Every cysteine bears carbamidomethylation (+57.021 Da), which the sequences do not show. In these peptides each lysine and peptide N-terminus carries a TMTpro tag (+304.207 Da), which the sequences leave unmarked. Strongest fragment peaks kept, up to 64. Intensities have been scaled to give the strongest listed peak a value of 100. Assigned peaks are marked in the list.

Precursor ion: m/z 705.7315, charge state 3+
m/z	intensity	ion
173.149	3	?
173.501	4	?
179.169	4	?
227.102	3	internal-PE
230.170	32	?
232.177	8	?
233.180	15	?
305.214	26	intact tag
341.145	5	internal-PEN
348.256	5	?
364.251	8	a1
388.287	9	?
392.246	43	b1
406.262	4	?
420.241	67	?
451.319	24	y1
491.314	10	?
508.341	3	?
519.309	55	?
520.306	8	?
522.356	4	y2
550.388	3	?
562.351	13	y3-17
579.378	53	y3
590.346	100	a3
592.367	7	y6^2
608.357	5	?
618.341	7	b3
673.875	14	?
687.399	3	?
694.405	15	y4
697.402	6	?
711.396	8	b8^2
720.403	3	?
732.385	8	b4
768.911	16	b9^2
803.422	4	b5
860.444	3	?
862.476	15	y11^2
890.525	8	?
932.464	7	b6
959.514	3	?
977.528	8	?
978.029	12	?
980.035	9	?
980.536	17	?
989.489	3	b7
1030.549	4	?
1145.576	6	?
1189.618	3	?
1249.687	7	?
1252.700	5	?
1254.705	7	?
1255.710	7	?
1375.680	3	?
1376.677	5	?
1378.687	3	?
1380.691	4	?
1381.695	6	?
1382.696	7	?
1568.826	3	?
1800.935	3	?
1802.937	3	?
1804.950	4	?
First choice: SPENAEGKDGAK - firm
Mods: only the fixed ones | Mass error: -3.0 ppm | Explained intensity: 48% | Cleavages seen: 10 of 11 | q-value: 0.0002

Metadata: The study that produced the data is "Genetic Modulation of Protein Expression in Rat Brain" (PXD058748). The sample analysed here came from Rattus norvegicus. Recorded for this sample: material: whole brain. Enzyme: trypsin. Tandem mass spectra were obtained on Orbitrap Fusion by means of HCD fragmentation.